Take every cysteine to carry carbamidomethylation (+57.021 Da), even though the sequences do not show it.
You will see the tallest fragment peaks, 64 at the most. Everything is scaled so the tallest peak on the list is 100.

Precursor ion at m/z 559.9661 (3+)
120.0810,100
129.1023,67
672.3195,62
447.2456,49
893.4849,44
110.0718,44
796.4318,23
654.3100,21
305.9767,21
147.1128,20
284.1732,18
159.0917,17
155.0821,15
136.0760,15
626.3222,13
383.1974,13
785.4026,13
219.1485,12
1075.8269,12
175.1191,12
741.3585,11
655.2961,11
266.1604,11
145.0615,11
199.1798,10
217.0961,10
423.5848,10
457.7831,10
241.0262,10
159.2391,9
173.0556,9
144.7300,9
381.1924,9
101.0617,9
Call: N[Deamidated]GEEKLLPGLDLNHK
Chance of being right: 0.98
Next best: n/a
Molecular formula: C73H120N20O25 | Calculated mass: 1676.8733 Da | Precursor error: +1.9 ppm | Cleavages seen: 7 of 14 | Protein match: Neprilysin (MME, P08473) | Residues: 669-683 | Taxon: Homo sapiens | Neutral mass: 1676.876 Da | Stretches of unproven order: N1-G2, E3-L6, G9-L10, D11-N13
Annotation:
147.11  y1
284.17  y2
626.32  y5
796.43  y7
893.48  y8
447.25  y8++
173.06  b2
672.32  b6
785.40  b7
129.10  y1-H2O
266.16  y2-H2O
381.19  y3-NH3
654.31  b6-H2O
655.30  b6-NH3
145.06  a2
155.08  internal-PG
110.07  imm(H)

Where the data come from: Biological source: Homo sapiens. Sample conditions: run type: fraction series; material: kidney cortex biopsy, pooled; fraction: gel slice 08. Peptides were produced with trypsin as the protease. Instrument: Q Exactive HF.